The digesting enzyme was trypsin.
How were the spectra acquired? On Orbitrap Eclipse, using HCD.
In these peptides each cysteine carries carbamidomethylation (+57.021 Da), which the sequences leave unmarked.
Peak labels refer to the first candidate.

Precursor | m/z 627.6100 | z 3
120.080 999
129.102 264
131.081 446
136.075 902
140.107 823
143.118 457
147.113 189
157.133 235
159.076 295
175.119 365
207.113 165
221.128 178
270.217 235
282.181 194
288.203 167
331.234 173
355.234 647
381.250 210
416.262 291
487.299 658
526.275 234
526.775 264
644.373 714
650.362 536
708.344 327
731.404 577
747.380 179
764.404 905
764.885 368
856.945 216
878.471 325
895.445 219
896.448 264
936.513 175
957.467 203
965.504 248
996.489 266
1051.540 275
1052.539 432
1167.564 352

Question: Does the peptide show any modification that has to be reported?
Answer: No modification to report.

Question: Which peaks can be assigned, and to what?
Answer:
y(1)+ +R	175.119
y(2)+ +I	288.203
y(3)+ +Q	416.262
y(4)+ +A	487.299
y(5)+ +Y	650.362
y(6)+ +N	764.404
y(7)+ +M	895.445
y(8)+ +T	996.489
b(2)+ +SA	159.076
y(6)-NH3+	747.380
a(2)+	131.081
Imm-Y	136.075

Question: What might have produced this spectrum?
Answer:
  SAYDSTMETMNYAQIR 99%

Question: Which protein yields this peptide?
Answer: ATP-citrate synthase (ACLY, P53396, Homo sapiens), residues 577 to 592.

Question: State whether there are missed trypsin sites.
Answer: Zero.